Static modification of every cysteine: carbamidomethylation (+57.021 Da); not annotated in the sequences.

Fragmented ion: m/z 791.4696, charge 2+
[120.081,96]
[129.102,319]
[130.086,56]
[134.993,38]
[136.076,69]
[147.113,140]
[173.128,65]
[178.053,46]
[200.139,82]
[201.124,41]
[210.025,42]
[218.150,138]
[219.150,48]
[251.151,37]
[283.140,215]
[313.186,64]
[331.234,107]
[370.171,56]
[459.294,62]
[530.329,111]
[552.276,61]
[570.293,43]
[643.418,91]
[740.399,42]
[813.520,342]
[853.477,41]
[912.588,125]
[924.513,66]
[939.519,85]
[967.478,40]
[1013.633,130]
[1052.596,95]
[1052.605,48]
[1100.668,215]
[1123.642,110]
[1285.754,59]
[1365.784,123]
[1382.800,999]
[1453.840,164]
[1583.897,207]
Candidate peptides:
* KAPGQSTVGLLAQLAK [secure]
Elemental formula: C70H124N20O21 | Mass error: -0.2 ppm | Explained intensity: 80% | Bonds covered: 13 of 15 | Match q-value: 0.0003 | Species: Saccharomyces cerevisiae
Labelled peaks:
129.102	y1-H2O
130.086	y1-NH3
147.113	y1
200.139	b2
201.124	y2-NH3
218.150	y2
283.140	int(PGQ)
313.186	int(LAQ)
331.234	y3
370.171	int(PGQS)
459.294	y4
530.329	y5
552.276	b6-NH3
643.418	y6
813.520	y8
912.588	y9
939.519	b10
1013.633	y10
1052.605	b11
1100.668	y11
1123.642	b12
1285.754	y13
1365.784	y14-NH3
1382.800	y14
1453.840	y15

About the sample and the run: Species in the dataset: Chlamydomonas reinhardtii and Saccharomyces cerevisiae. The study asks how the ER membrane protein Ema19 affects the fate of mitochondrial precursor proteins that fail to be imported in yeast. Conditions of this sample: material: cell lysate; medium: full medium with 2% glucose; extract: GFP-Trap co-immunoprecipitation, on-bead tryptic digest. The peptides result from digestion with trypsin. The mass spectrometer was Q Exactive HF. Fragment m/z values are singly charged equivalents where a charge could be assigned, and as recorded otherwise.